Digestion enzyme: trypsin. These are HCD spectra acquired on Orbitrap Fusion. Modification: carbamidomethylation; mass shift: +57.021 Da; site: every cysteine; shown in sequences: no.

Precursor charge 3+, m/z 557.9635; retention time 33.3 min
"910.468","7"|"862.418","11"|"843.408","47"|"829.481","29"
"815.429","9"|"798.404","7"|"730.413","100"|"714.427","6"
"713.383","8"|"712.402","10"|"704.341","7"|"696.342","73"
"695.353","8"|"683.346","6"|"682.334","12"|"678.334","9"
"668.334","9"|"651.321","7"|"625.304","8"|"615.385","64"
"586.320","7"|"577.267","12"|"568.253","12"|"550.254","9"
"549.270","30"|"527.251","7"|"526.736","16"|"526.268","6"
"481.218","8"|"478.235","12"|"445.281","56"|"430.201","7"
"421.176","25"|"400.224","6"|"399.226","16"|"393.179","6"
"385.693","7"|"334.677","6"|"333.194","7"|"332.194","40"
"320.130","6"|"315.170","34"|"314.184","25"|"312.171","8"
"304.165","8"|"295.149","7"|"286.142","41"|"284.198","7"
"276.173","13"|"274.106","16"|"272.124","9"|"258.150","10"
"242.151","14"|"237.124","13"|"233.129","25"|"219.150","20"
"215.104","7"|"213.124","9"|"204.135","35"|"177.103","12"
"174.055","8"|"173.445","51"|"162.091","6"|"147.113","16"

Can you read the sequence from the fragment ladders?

The precursor, m/z 557.9635 with charge state 3+, has neutral mass 1670.869 Da.

y ladder, read from the C-terminal end, beginning with water plus a proton (19.018):
y1 147.113: +128.095 = K
y2 204.135: +57.022 = G
y3 332.194: +128.059 = Q
y4 445.281: +113.087 = L/I
y6 615.385: +170.104 = a gap that may be A + V, or G + L/I (this step gives no order)
y7 730.413: +115.028 = D
y8 829.481: +99.068 = V
What is left from the last y ion to MH+: 842.39 = a gap, left open

From a start of one proton (1.007), the b ions read from the N-terminal end:
b2 276.173: +275.166 = a gap that may be F + K (this step gives no order)
b4 478.235: +202.062 = a gap that may be A + M, or D + S (this step gives no order)
b5 549.270: +71.035 = A
b6 696.342: +147.072 = F
b7 843.408: +147.066 = F

These singly charged ions give only part of the sequence: [275.166 Da][202.062 Da]AFFVD[170.104 Da]LQGK. Each L may be isoleucine.

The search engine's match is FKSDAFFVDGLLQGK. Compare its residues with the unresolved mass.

275.166 Da is FK, whose residues add up to 275.163.
202.062 Da is SD, whose residues add up to 202.059.
170.104 Da is GL, whose residues add up to 170.106.
Peptide mass: 1670.867 Da (calculated).

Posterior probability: 99%
Peak identities: 147.113: y1, 204.135: y2, 215.104: internal VD, 242.151: internal LQ, 272.124: internal VDG, 274.106: internal SDA, 276.173: b2, 284.198: internal GLL, 286.142: internal DGL, 314.184: y3-H2O, 315.170: y3-NH3, 332.194: y3, 399.226: internal DGLL, 421.176: internal SDAF, 445.281: y4, 478.235: b4, 549.270: b5, 615.385: y6, 678.334: b6-H2O, 696.342: b6, 712.402: y7-H2O, 713.383: y7-NH3, 730.413: y7, 829.481: y8, 843.408: b7